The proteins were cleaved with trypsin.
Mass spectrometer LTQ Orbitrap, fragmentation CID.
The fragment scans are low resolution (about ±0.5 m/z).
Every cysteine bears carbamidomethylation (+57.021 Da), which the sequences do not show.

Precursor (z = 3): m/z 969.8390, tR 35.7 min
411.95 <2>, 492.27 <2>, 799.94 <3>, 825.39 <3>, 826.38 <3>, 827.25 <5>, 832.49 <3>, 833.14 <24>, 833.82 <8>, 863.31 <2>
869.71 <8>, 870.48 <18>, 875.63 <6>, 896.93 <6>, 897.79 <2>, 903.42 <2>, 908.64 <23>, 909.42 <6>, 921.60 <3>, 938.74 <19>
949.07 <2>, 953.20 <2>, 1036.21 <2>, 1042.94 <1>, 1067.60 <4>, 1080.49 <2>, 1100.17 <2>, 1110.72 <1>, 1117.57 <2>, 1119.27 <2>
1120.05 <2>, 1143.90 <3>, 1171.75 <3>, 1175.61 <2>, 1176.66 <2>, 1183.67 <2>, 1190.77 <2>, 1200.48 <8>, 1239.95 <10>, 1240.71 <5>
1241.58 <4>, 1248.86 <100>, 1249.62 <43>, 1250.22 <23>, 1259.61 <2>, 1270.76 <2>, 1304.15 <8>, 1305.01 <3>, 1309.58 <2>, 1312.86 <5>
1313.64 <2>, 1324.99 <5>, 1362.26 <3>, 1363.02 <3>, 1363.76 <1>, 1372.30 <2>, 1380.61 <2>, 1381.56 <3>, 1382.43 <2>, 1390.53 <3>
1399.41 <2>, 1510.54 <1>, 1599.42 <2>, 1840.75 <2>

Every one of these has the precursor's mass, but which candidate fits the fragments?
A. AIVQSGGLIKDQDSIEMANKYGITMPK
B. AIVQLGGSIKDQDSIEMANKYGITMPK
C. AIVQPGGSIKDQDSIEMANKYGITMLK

Option C, AIVQPGGSIKDQDSIEMANKYGITMLK. b and y ions with a match: 7 for A, 6 for B and 18 for C.

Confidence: 0.99
What each peak is:
- y23++, 1248.86
- y23+++, 833.14
- y25+++, 908.64
- b24-H2O++, 1250.22
- y23-H2O++ or y23-NH3++, 1239.95
- b24-H2O+++, 833.82
- y24-H2O+++, 869.71
- y24+++, 875.63
- b25++, 1324.99
- y24++, 1312.86
- y9, 1067.60
- y21++, 1171.75
- y7, 825.39
- y25++, 1362.26
- y14++, 799.94
- b13, 1309.58